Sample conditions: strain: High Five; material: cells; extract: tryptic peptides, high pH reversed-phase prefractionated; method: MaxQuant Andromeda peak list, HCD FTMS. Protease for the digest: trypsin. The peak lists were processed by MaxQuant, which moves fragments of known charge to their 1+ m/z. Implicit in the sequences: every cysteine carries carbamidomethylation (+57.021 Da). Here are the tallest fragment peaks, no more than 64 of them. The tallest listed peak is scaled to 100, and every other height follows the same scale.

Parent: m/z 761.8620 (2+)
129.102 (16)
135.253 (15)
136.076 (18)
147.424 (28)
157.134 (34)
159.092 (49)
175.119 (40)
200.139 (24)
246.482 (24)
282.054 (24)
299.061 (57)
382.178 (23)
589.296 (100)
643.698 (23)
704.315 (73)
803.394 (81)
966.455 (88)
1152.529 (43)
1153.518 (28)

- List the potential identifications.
  AIWDAYVN[Deamidated]EGLDR [99%]

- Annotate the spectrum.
  175.119 = y1, 589.296 = y5, 704.315 = y6, 803.394 = y7, 966.455 = y8, 1152.529 = y10, 157.134 = a2, 136.076 = imm Y, 159.092 = imm W